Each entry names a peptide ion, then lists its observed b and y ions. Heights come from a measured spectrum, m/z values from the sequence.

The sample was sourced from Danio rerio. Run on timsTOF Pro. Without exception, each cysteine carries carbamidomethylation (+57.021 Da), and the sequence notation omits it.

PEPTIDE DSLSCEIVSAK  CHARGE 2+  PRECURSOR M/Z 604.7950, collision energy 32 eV
(218.150,0.41) y(2)
(305.182,1.00) y(3)
(316.150,0.82) b(3)
(403.182,0.12) b(4)
(404.250,0.43) y(4)
(517.334,0.41) y(5)
(563.213,0.17) b(5)
(646.377,0.33) y(6)
(692.256,0.10) b(6)
(806.408,0.09) y(7)
(893.440,0.20) y(8)
(904.408,0.07) b(8)
(1006.524,0.30) y(9)

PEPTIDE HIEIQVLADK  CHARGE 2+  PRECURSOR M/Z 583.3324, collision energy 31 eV
(251.150,0.39) b(2)
(262.140,0.09) y(2)
(446.261,1.00) y(4)
(493.277,0.60) b(4)
(545.329,0.19) y(5)
(621.336,0.31) b(5)
(673.388,0.08) y(6)
(720.404,0.09) b(6)
(786.472,0.43) y(7)
(833.488,0.09) b(7)
(904.525,0.08) b(8)
(915.515,0.17) y(8)
(1019.552,0.08) b(9)
(1028.599,0.16) y(9)

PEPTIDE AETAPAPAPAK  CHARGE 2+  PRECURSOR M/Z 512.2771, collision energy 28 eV
(302.135,0.35) b(3)
(373.172,0.44) b(4)
(483.293,0.60) y(5)
(554.330,0.14) y(6)
(651.382,1.00) y(7)
(722.420,0.29) y(8)
(823.467,0.14) y(9)

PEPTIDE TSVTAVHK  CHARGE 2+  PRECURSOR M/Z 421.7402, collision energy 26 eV
(284.172,0.16) y(2)
(288.155,0.19) b(3)
(383.240,0.25) y(3)
(454.277,0.17) y(4)
(460.240,0.14) b(5)
(555.325,1.00) y(5)
(654.393,0.51) y(6)
(741.425,0.35) y(7)

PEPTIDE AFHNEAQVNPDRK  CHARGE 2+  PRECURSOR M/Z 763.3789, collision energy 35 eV
(303.214,0.67) y(2)
(356.172,0.85) b(3)
(418.241,0.51) y(3)
(470.215,0.90) b(4)
(515.294,0.36) y(4)
(599.257,0.18) b(5)
(629.337,1.00) y(5)
(670.294,0.79) b(6)
(728.405,0.64) y(6)
(798.353,0.67) b(7)
(856.464,0.90) y(7)
(897.421,0.56) b(8)
(927.501,0.16) y(8)
(1011.464,0.75) b(9)
(1056.543,0.44) y(9)
(1170.586,0.36) y(10)

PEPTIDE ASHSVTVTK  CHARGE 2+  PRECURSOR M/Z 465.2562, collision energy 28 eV
(248.160,1.00) y(2)
(296.135,0.04) b(3)
(347.229,0.27) y(3)
(383.167,0.32) b(4)
(448.277,0.37) y(4)
(482.236,0.12) b(5)
(547.345,0.04) y(5)
(583.283,0.19) b(6)
(634.377,0.44) y(6)
(682.352,0.11) b(7)
(771.436,0.09) y(7)
(783.400,0.03) b(8)
(858.468,0.14) y(8)

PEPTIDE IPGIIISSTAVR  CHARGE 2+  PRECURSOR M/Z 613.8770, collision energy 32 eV
(211.144,1.00) b(2)
(268.166,0.38) b(3)
(381.250,0.22) b(4)
(446.272,0.44) y(4)
(494.334,0.17) b(5)
(533.304,0.22) y(5)
(620.336,0.38) y(6)
(733.420,0.89) y(7)
(846.504,0.66) y(8)
(1016.610,0.27) y(10)
(1113.663,0.13) y(11)